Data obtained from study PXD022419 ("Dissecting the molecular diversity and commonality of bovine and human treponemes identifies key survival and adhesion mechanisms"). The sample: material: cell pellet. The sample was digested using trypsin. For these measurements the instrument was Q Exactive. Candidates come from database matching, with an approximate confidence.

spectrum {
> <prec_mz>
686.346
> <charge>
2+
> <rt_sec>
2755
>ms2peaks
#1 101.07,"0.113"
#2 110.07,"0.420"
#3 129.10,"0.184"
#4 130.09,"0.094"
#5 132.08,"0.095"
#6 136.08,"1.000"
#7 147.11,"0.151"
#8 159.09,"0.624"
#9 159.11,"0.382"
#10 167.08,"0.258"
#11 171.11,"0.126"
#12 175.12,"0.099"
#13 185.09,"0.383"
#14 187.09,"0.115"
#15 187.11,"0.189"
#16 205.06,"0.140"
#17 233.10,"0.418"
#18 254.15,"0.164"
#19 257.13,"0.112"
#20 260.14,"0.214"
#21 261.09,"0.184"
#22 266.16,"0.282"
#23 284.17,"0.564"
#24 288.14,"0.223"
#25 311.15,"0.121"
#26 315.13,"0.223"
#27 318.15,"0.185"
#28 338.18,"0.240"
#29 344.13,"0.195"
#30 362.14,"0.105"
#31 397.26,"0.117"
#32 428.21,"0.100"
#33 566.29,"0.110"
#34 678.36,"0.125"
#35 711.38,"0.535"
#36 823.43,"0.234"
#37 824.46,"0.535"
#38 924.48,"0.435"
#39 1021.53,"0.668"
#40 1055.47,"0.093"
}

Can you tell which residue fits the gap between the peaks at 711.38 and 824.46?
Between the peaks lies a gap of 113.08, matching leucine or isoleucine (L/I), for which the residue mass is 113.08.

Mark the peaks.
y1	147.11
y2	284.17
y3	397.26
y6	711.38
y7	824.46
b2	261.09
b3	362.14
y1-H2O	129.10
y1-NH3	130.09
y2-H2O	266.16
b3-H2O	344.13
a2	233.10
int(GEQ)	315.13
imm Q	101.07
imm H	110.07
imm W	159.09

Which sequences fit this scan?
EMTWLGEQIHK, 0.90

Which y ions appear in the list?
y1, y2, y3, y6 and y7.

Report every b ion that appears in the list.
b2 and b3.